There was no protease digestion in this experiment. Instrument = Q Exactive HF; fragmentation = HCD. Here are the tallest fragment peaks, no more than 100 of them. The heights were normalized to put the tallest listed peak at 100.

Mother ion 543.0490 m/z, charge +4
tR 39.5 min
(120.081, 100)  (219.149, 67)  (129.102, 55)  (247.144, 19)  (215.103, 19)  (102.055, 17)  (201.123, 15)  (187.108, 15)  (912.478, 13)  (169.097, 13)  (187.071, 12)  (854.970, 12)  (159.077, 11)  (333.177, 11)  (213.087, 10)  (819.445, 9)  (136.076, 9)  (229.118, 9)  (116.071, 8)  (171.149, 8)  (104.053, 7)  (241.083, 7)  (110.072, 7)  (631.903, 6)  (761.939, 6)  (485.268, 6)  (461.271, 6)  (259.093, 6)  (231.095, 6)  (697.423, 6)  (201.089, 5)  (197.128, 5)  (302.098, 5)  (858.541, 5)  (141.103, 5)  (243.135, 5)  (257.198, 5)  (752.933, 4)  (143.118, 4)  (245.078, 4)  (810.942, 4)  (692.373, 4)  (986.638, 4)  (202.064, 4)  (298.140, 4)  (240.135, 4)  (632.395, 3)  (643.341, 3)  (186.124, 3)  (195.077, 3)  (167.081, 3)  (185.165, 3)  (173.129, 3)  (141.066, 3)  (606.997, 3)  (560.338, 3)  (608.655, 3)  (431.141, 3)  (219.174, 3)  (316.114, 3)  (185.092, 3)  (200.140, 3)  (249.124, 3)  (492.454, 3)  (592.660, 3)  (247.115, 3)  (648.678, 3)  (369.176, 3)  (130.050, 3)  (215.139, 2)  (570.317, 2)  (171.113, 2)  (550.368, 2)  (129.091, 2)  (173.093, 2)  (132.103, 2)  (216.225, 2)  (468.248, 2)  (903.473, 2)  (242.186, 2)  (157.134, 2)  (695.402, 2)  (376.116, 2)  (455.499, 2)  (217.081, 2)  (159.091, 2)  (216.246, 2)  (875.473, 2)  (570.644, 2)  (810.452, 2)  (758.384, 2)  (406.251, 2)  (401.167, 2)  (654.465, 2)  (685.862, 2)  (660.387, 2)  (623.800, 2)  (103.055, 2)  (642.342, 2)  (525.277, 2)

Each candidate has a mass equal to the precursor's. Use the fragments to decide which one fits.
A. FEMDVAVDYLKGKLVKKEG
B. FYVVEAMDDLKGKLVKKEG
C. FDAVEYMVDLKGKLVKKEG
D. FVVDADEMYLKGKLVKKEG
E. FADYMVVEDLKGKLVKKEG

D
Compare the matched b and y ions: 7 for A, 6 for B, 6 for C, 15 for D and 6 for E.

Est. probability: 99%
What each peak is:
mz,ion
102.055,imm E
104.053,imm M
120.081,imm F
136.076,imm Y
186.124,internal-KG
187.071,y2-H2O
187.108,internal-VD-CO
215.103,internal-VD
217.081,internal-DE-CO
219.149,a2
242.186,internal-LK
245.078,internal-DE
247.144,b2
257.198,internal-KK
302.098,internal-DAD
316.114,internal-ADE
333.177,y3
376.116,internal-DEM
401.167,internal-VDAD
431.141,internal-DADE
461.271,y4
550.368,y10++
560.338,y5
570.317,y15+++
608.655,y16+++
631.903,y11++
697.423,y12++
752.933,y13-H2O++
761.939,y13++
810.452,y14-H2O++
810.942,y14-NH3++
819.445,y14++
854.970,y15++
858.541,y8
903.473,y16-H2O++
912.478,y16++
986.638,y9